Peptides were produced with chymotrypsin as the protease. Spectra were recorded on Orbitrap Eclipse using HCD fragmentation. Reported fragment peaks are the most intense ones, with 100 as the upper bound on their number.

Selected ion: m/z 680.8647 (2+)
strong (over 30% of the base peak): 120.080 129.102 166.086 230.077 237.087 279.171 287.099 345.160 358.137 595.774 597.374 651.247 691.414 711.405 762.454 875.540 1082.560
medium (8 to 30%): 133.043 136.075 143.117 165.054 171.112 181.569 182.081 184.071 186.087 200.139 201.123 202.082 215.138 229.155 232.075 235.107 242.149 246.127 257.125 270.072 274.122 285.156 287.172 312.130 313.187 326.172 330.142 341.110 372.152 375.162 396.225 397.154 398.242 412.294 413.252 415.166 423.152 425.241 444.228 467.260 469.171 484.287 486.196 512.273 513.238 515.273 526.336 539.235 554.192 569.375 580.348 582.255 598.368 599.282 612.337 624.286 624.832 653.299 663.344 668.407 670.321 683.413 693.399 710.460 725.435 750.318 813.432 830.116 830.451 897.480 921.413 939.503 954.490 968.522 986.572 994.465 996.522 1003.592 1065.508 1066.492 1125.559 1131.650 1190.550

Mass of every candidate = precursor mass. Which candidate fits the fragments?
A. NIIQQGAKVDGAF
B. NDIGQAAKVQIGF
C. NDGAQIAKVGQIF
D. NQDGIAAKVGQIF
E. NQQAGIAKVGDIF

C, which is NDGAQIAKVGQIF.

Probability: 0.99
Fragment annotation:
| m/z | ion |
|---|---|
| 120.080 | imm. F |
| 166.086 | y1 |
| 202.082 | a2 |
| 230.077 | b2 |
| 257.125 | GAQ internal |
| 270.072 | b3-NH3 |
| 279.171 | y2 |
| 285.156 | VGQ internal |
| 287.099 | b3 |
| 313.187 | AQI internal |
| 330.142 | a4 |
| 341.110 | b4-NH3 |
| 358.137 | b4 |
| 372.152 | DGAQ internal |
| 398.242 | VGQI internal |
| 412.294 | IAKV internal |
| 413.252 | KVGQ internal |
| 469.171 | b5-NH3 |
| 486.196 | b5 |
| 582.255 | b6-NH3 |
| 599.282 | b6 |
| 653.299 | b7-NH3 |
| 670.321 | b7 |
| 691.414 | y6 |
| 762.454 | y7 |
| 875.540 | y8 |
| 897.480 | b9 |
| 954.490 | b10 |
| 986.572 | y9-NH3 |
| 1003.592 | y9 |
| 1082.560 | b11 |
| 1131.650 | y11 |